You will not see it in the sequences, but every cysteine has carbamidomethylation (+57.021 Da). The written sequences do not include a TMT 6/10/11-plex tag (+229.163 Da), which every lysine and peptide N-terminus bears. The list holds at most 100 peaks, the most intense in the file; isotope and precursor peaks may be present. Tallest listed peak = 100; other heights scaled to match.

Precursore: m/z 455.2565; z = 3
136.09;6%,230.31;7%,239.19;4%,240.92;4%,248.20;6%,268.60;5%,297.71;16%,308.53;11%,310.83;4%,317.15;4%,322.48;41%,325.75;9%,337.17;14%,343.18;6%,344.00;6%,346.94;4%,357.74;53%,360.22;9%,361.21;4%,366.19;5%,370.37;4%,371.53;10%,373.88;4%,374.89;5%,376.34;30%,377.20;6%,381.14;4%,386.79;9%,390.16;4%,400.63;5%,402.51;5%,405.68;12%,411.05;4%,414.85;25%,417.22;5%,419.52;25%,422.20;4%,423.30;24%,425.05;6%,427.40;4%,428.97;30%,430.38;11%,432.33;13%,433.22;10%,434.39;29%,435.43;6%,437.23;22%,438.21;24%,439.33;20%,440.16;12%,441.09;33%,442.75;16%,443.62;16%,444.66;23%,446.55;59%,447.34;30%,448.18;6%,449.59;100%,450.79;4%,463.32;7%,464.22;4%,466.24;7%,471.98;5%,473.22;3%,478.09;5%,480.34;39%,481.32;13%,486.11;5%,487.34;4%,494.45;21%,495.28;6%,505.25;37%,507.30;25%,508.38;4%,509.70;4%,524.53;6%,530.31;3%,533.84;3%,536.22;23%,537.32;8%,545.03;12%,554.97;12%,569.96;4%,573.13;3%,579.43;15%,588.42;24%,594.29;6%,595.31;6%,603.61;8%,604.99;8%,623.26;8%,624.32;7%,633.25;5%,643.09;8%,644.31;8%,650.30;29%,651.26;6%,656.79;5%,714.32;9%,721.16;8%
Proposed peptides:
#1 LHYANCK (99%)
Mass error: -0.5 ppm
Explained intensity: 31%
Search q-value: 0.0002
Source protein: DNA-directed RNA polymerase I subunit RPA1 (POLR1A, O95602)
Protein positions: 577-583
Assignments: 136.09 (imm(Y)), 322.48 (b3^2+), 343.18 (b1), 357.74 (b4^2+), 376.34 (y1), 377.20 (y1 M+1), 414.85 (b5^2+), 442.75 (y5^2+), 449.59 (precursor-H2O^3+), 480.34 (b2), 481.32 (b2 M+1), 536.22 (y2), 537.32 (y2 M+1), 650.30 (y3), 651.26 (y3 M+1), 714.32 (b4)

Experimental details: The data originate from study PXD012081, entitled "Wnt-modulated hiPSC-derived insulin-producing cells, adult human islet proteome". Species of origin: Homo sapiens. The sample: run type: fraction series; material: hiPSC-derived pancreatic endocrine cells and adult pancreatic islets (mixed in TMT pool); extract: basic pH reversed-phase peptide fraction. Proteins were proteolysed with trypsin. Data were collected with CID fragmentation on Orbitrap Fusion. Expect fragment mass errors of up to 0.5 m/z.